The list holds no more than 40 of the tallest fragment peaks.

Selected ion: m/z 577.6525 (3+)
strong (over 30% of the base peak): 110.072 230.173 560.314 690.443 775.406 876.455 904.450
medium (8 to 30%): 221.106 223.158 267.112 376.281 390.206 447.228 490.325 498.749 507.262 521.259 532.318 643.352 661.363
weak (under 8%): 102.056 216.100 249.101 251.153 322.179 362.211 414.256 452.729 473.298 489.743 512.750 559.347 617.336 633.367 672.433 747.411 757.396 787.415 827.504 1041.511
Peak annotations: 376.281 y1; 490.325 y2; 690.443 y4; 827.504 y5; 414.256 y5(2+); 390.206 b1; 447.228 b2; 560.314 b3; 661.363 b4; 775.406 b5; 904.450 b6; 1041.511 b7; 521.259 b7(2+); 473.298 y2-NH3; 559.347 y3-H2O; 672.433 y4-H2O; 643.352 b4-H2O; 757.396 b5-H2O; 512.750 b7-NH3(2+); 362.211 a1; 532.318 a3; 633.367 a4; 747.411 a5; 876.455 a6; 216.100 int(TN); 223.158 int(HI-CO); 249.101 int(EH-H2O); 251.153 int(HI); 267.112 int(EH); 102.056 Imm-E; 110.072 Imm-H; 230.173 cleaved tag
Suggested sequence: [TMT6plex]-C[Carbamidomethyl]GLTNEHISNK[TMT6plex]
Probability: 99%
Modifications: a TMT 6/10/11-plex tag on the N-terminus, carbamidomethylation on C1 and a TMT 6/10/11-plex tag on K11
Chemical formula: C67[13C]8H125N19[15N]2O23S
Calculated mass: 1729.9187 Da
Mass error: +9.8 ppm
Matched intensity: 92%
Backbone bonds with an ion: 9 of 10
Protein: ABC transporter related (Dhaf_3134, B8G096)
Measured neutral mass: 1729.936 Da

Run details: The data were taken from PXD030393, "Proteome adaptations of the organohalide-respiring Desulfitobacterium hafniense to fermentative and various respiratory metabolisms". The sample analysed here came from Desulfitobacterium hafniense DCB-2. Recorded for this sample: strain: DCB-2; material: cells; extract: OFF-Gel peptide fraction; fraction: 09. Peptides were produced with trypsin as the protease. Measured on Orbitrap Fusion Lumos (HCD).